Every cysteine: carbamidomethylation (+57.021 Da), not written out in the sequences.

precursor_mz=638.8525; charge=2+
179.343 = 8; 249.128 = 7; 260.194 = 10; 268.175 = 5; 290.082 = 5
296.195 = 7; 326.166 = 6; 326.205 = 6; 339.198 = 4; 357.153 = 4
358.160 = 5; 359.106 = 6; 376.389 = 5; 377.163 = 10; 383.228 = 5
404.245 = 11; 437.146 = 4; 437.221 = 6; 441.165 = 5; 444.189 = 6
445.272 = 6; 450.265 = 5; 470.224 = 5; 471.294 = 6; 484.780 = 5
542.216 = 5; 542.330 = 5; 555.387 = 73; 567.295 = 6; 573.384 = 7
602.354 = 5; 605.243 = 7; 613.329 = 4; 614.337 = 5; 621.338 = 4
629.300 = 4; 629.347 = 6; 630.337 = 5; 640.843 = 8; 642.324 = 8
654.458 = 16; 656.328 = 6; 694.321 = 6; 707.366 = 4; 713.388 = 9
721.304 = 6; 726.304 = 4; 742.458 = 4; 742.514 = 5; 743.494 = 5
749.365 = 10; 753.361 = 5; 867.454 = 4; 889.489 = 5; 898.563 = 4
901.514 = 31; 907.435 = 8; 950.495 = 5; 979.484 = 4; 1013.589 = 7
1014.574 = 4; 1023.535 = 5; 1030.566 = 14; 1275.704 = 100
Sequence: VFECSVPVVLK (secure)
PTMs: only the fixed ones | Intensity explained: 30% | Cleavages seen: 5 of 10 | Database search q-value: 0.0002 | Protein's organism: Schizosaccharomyces pombe | Order taken from the database: V1-F2, C4-S5, P7-V9, L10-K11
Identified fragments:
179.343 = 8 = unknown; 249.128 = 7 = unknown; 260.194 = 10 = y2+; 268.175 = 5 = unknown; 290.082 = 5 = unknown
296.195 = 7 = internal VPV; 326.166 = 6 = unknown; 326.205 = 6 = unknown; 339.198 = 4 = unknown; 357.153 = 4 = unknown
358.160 = 5 = unknown; 359.106 = 6 = unknown; 376.389 = 5 = unknown; 377.163 = 10 = unknown; 383.228 = 5 = internal SVPV
404.245 = 11 = unknown; 437.146 = 4 = unknown; 437.221 = 6 = unknown; 441.165 = 5 = unknown; 444.189 = 6 = internal CSVP
445.272 = 6 = unknown; 450.265 = 5 = unknown; 470.224 = 5 = unknown; 471.294 = 6 = unknown; 484.780 = 5 = unknown
542.216 = 5 = unknown; 542.330 = 5 = unknown; 555.387 = 73 = y5+; 567.295 = 6 = unknown; 573.384 = 7 = unknown
602.354 = 5 = unknown; 605.243 = 7 = b5-H2O+; 613.329 = 4 = unknown; 614.337 = 5 = unknown; 621.338 = 4 = unknown
629.300 = 4 = unknown; 629.347 = 6 = unknown; 630.337 = 5 = precursor-NH3++; 640.843 = 8 = unknown; 642.324 = 8 = unknown
654.458 = 16 = y6+; 656.328 = 6 = unknown; 694.321 = 6 = unknown; 707.366 = 4 = unknown; 713.388 = 9 = unknown
721.304 = 6 = unknown; 726.304 = 4 = unknown; 742.458 = 4 = unknown; 742.514 = 5 = unknown; 743.494 = 5 = unknown
749.365 = 10 = unknown; 753.361 = 5 = unknown; 867.454 = 4 = unknown; 889.489 = 5 = unknown; 898.563 = 4 = unknown
901.514 = 31 = y8+; 907.435 = 8 = unknown; 950.495 = 5 = unknown; 979.484 = 4 = unknown; 1013.589 = 7 = unknown
1014.574 = 4 = unknown; 1023.535 = 5 = unknown; 1030.566 = 14 = y9+; 1275.704 = 100 = unknown

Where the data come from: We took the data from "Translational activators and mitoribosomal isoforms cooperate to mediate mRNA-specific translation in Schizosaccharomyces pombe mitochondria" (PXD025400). Taxonomy: Schizosaccharomyces pombe 927. Recorded for this sample: material: mitochondria; extract: anti-cMyc immunoprecipitate. Proteins were proteolysed with trypsin. The peptides were measured on timsTOF Pro.